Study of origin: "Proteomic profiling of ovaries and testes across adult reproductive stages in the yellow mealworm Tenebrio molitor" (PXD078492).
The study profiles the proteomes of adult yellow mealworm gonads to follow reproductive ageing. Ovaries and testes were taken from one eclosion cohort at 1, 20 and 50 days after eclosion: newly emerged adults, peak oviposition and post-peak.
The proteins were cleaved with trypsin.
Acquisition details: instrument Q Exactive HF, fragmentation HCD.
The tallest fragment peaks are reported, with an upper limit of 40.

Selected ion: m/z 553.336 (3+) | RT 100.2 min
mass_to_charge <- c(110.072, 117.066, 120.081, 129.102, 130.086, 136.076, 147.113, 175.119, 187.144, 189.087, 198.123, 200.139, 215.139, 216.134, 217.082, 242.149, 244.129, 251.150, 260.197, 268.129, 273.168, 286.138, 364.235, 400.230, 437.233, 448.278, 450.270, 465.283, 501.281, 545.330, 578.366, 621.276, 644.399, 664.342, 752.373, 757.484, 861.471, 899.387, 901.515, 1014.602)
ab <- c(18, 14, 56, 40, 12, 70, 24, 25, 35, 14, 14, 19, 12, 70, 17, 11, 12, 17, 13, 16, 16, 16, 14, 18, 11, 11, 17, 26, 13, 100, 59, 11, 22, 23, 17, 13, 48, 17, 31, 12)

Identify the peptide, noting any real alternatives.
TILHLPPEIVPSTLK (0.99)

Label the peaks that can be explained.
147.113 = y1 | 260.197 = y2 | 448.278 = y4 | 545.330 = y5 | 273.168 = y5++ | 644.399 = y6 | 757.484 = y7 | 215.139 = b2 | 465.283 = b4 | 578.366 = b5 | 901.515 = b8 | 1014.602 = b9 | 129.102 = y1-H2O | 130.086 = y1-NH3 | 187.144 = a2 | 189.087 = internal ST | 251.150 = internal LH | 268.129 = internal PST-H2O | 286.138 = internal PST | 364.235 = internal ILH | 110.072 = H immonium